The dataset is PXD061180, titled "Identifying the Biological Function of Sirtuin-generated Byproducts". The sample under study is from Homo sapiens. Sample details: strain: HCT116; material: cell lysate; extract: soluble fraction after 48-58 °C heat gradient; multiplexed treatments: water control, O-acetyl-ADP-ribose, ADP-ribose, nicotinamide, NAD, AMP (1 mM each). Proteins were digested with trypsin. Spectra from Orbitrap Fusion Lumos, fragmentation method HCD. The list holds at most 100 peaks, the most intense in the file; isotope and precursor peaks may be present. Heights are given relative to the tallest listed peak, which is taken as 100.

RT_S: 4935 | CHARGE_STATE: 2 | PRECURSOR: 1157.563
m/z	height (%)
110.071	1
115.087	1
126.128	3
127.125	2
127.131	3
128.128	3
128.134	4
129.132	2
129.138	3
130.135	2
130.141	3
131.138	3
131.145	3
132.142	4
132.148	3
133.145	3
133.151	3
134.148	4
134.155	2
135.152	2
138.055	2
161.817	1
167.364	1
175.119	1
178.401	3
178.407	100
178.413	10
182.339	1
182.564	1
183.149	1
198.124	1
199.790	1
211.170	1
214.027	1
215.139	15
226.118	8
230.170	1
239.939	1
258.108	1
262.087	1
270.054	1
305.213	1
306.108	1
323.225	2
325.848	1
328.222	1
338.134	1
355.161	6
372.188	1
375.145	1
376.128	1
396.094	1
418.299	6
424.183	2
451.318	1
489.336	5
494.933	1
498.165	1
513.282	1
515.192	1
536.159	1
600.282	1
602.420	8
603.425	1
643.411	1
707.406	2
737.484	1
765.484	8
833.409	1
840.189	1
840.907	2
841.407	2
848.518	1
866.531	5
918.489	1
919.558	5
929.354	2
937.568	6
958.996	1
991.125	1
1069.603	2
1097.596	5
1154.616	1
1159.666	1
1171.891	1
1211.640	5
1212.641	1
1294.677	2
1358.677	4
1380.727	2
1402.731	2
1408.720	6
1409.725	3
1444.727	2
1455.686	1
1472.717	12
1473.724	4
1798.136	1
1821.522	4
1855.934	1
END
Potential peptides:
1) (tmtpro)-LALYTAC(cam)GGM(ox)NPQEC(cam)LPV (secure, 99%)
Modifications: a TMTpro tag on the N-terminus, carbamidomethylation on C7, oxidation on M10 and carbamidomethylation on C15
Theoretical neutral mass: 2313.1128 Da
Bond coverage: 13 of 17
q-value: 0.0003
Protein: NADP-dependent malic enzyme (ME1, P48163)
Taxon: Homo sapiens
Neutral mass: 2313.111 Da
Peptide ends: one end was not made by the enzyme
Residues the ladder does not order: P12-C15, P17-V18
Interpreted peaks:
| m/z | ion |
|---|---|
| 126.128 | reporter ion |
| 127.125 | reporter ion |
| 127.131 | reporter ion |
| 128.128 | reporter ion |
| 128.134 | reporter ion |
| 129.132 | reporter ion |
| 129.138 | reporter ion |
| 130.135 | reporter ion |
| 130.141 | reporter ion |
| 131.138 | reporter ion |
| 131.145 | reporter ion |
| 132.142 | reporter ion |
| 132.148 | reporter ion |
| 133.145 | reporter ion |
| 133.151 | reporter ion |
| 134.148 | reporter ion |
| 134.155 | reporter ion |
| 135.152 | reporter ion |
| 215.139 | y2+ |
| 262.087 | int. GGM(ox) |
| 305.213 | intact tag |
| 328.222 | y3+ |
| 355.161 | int. PQE |
| 376.128 | int. GGM(ox)N |
| 418.299 | b1+ |
| 489.336 | b2+ |
| 515.192 | int. PQEC(cam) |
| 602.420 | b3+ |
| 603.425 | b3+ isotope |
| 737.484 | a4+ |
| 765.484 | b4+ |
| 848.518 | b5-H2O+ |
| 866.531 | b5+ |
| 919.558 | b6-H2O+ |
| 937.568 | b6+ |
| 1069.603 | a7+ |
| 1097.596 | b7+ |
| 1154.616 | b8+ |
| 1211.640 | b9+ |
| 1212.641 | b9+ isotope |
| 1294.677 | b10-CH4SO+ |
| 1358.677 | b10+ |
| 1408.720 | b11-CH4SO+ |
| 1409.725 | b11-CH4SO+ isotope |
| 1444.727 | a11+ |
| 1455.686 | b11-NH3+ |
| 1472.717 | b11+ |
| 1473.724 | b11+ isotope |